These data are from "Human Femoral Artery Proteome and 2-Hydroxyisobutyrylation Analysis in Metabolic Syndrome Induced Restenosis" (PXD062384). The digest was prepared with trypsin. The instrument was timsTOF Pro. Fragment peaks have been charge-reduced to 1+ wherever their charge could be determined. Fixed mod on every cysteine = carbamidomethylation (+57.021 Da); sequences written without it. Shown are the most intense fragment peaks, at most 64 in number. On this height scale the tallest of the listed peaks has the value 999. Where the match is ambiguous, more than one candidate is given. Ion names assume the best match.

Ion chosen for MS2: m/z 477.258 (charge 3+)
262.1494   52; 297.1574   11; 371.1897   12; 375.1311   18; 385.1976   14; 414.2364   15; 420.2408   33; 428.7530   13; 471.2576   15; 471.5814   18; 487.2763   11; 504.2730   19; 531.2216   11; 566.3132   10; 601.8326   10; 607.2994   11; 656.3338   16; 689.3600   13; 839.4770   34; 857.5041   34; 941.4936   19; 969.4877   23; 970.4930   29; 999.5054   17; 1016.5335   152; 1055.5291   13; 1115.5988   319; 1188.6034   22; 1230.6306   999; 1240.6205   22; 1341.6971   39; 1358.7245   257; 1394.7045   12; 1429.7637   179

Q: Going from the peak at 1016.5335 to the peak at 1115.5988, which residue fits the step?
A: Observed difference: 99.0653. Matching residue: valine (V). Residue mass: 99.0684.

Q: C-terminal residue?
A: The residue is arginine (R).

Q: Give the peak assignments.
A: {"262.1494": "y2", "504.2730": "y4", "428.7530": "y7²⁺", "1016.5335": "y8", "1115.5988": "y9", "1230.6306": "y10", "1358.7245": "y11", "414.2364": "b4", "839.4770": "y7-NH3", "420.2408": "y7-NH3²⁺", "999.5054": "y8-NH3", "607.2994": "y10-NH3²⁺", "1341.6971": "y11-NH3", "297.1574": "b3-H2O", "471.2576": "precursor-H2O³⁺", "471.5814": "precursor-NH3³⁺", "1429.7637": "precursor", "375.1311": "int. DVC"}

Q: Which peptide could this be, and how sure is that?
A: AKDVCPVRLESR
Reliability: secure

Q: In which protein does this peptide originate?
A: Fibroleukin (FGL2, Q14314), residues 35 to 46.

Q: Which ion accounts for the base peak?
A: m/z 1230.6306 is assigned as y10, that is, the last 10 residues (DVCPVRLESR), charge 1+.